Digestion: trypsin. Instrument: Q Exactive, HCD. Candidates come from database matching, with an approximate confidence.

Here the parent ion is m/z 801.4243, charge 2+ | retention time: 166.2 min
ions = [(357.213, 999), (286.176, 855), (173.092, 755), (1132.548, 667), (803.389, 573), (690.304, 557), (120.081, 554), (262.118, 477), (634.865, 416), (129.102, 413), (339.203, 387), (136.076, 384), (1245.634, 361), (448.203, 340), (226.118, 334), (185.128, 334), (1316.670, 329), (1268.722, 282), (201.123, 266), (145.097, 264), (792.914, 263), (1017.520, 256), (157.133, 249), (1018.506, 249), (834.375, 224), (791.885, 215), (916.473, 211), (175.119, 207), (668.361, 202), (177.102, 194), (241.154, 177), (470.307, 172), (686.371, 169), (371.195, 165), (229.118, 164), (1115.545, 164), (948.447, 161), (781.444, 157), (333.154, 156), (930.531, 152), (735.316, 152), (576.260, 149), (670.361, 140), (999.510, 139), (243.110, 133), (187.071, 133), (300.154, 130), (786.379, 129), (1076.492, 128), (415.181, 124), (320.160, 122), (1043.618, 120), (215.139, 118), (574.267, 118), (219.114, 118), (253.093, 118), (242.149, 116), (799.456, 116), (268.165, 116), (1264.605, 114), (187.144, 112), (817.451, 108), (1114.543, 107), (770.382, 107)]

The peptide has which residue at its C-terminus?
D = aspartate.

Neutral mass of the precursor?
Mass (neutral) 1600.834 Da, computed as (m/z − 1.00728) × 2.

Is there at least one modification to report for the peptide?
No reportable modification.

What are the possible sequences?
TAIAIDTILNQKGED
Probability correct: 99%
Other contenders: none in contention

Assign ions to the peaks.
145.10 = a2+, 157.13 = internal AI-CO, 173.09 = b2+, 185.13 = internal AI, 187.07 = internal GE, 187.14 = internal TI-CO, 201.12 = internal ID-CO, 215.14 = internal TI, 229.12 = internal ID, 243.11 = internal NQ, 268.17 = b3-H2O+, 286.18 = b3+, 300.15 = internal AID, 339.20 = b4-H2O+, 357.21 = b4+, 448.20 = y4+, 576.26 = y5+, 668.36 = b7-H2O+, 686.37 = b7+, 690.30 = y6+, 781.44 = b8-H2O+, 792.91 = prec-NH3++, 799.46 = b8+, 803.39 = y7+, 916.47 = y8+, 999.51 = y9-H2O+, 1017.52 = y9+, 1114.54 = y10-H2O+, 1132.55 = y10+, 1245.63 = y11+, 1316.67 = y12+

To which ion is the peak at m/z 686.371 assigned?
m/z 686.371 is identified as b7+, representing the first 7 residues (TAIAIDT), charge 1+.

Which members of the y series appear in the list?
y4, y5, y6, y7, y8, y9, y10, y11 and y12.